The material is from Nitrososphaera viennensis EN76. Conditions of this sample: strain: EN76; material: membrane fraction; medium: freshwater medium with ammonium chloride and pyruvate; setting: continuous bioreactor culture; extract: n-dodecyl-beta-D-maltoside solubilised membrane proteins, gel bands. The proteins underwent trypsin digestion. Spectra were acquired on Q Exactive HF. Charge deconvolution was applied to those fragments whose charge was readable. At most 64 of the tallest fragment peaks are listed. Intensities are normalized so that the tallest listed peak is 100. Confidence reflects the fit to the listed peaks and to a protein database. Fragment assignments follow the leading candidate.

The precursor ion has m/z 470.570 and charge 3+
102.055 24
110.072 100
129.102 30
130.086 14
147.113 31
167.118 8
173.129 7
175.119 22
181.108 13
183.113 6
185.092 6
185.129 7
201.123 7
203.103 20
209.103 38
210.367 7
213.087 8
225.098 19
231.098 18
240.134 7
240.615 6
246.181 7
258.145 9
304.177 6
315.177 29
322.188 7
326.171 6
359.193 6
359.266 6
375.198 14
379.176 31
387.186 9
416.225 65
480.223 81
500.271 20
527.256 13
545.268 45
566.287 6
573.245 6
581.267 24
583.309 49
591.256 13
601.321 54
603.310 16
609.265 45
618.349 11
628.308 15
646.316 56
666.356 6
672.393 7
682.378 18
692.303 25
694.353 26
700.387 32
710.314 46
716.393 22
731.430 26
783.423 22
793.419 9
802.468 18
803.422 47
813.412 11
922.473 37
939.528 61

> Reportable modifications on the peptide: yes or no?
Yes. What should be reported: oxidation on M11.

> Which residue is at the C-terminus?
R, that is, arginine.

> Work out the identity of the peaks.
102.055 immonium E
175.119 y1+
185.092 b3-H2O++
240.134 b2-H2O+
240.615 y4++
258.145 b2+
315.177 y3-CH4SO+
359.193 a3+
379.176 y3+
387.186 b3+
416.225 y4-CH4SO+
480.223 y4+
500.271 b4+
545.268 y5-CH4SO+
583.309 b5-H2O+
591.256 y5-H2O+
601.321 b5+
609.265 y5+
646.316 y6-CH4SO+
672.393 a6+
682.378 b6-H2O+
692.303 y6-H2O+
700.387 b6+
710.314 y6+
783.423 b7-H2O+

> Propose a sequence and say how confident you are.
KEELTVTETGM(+15.99)R
Probability correct: 99%

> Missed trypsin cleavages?
Missed sites: 1, after K1.